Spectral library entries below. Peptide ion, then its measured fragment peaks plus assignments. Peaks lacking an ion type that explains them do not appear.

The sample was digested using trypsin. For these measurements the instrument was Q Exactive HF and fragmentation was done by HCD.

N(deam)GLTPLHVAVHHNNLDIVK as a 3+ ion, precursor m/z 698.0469
<p m="147.113" h="9999"/> "y1"
<p m="173.055" h="3382"/> "b2"
<p m="246.181" h="6303"/> "y2"
<p m="258.144" h="6363"/> "a3"
<p m="286.140" h="4906"/> "b3"
<p m="348.202" h="5187"/> "int. PLH"
<p m="359.264" h="2647"/> "y3"
<p m="369.177" h="3800"/> "b4-H2O"
<p m="387.186" h="3339"/> "b4"
<p m="447.267" h="2514"/> "int. PLHV"
<p m="476.764" h="2677"/> "y8++"
<p m="630.834" h="2852"/> "b12-NH3++"
<p m="748.411" h="4315"/> "y13++"
<p m="815.458" h="3823"/> "y7"
<p m="853.473" h="4404"/> "y15++"
<p m="867.436" h="3745"/> "b16++"
<p m="952.511" h="5078"/> "y8"
<p m="1003.557" h="2355"/> "b10"
<p m="1089.573" h="4533"/> "y9"
<p m="1259.677" h="5633"/> "y11"
<p m="1358.747" h="3739"/> "y12"
Confidence: 95%